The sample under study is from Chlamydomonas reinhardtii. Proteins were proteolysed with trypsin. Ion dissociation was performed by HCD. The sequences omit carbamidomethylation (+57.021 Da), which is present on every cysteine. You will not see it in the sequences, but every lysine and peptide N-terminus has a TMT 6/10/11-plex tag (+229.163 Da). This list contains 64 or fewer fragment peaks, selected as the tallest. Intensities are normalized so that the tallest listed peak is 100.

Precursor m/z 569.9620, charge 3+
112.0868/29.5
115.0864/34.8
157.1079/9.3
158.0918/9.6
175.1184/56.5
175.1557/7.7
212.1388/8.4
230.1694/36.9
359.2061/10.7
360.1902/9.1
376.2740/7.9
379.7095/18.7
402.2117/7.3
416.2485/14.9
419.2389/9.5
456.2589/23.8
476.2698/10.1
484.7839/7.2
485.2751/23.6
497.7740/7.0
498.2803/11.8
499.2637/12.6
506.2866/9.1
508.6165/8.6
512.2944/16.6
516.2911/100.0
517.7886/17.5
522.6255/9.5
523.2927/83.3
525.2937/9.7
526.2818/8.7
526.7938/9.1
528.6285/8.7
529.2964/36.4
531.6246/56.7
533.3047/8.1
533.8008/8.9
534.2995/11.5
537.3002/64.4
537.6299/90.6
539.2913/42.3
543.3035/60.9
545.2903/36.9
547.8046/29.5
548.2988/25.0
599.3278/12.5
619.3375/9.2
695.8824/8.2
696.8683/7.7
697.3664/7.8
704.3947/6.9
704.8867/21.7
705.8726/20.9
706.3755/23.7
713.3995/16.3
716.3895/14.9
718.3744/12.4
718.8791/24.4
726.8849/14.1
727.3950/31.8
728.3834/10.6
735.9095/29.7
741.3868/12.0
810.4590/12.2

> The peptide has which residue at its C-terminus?
The residue is arginine (R).

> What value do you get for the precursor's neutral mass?
Computed: 1706.864 Da. Method: (m/z − 1.00728) × 3.

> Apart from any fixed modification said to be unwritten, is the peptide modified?
Yes. Modification(s): phosphorylation on T7.

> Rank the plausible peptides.
WEGRPRT[+79.9663]PPFR
How sure: 0.99
Close rivals: n/a

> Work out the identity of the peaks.
  112.0868 imm. R-NH3
  157.1079 y1-H2O
  158.0918 y1-NH3
  175.1184 y1
  230.1694 whole tag
  379.7095 b4^2
  402.2117 y3-NH3
  416.2485 b1
  419.2389 y3
  497.7740 b6-NH3^2
  498.2803 y4-H2O
  499.2637 y4-NH3
  506.2866 b6^2
  516.2911 y4
  533.3047 y9-H3PO4^2
  537.3002 precursor-H3PO4^3
  537.6299 precursor-H3PO4^3+i
  545.2903 b2
  547.8046 b7-H3PO4^2
  599.3278 y5-H3PO4
  741.3868 b4-NH3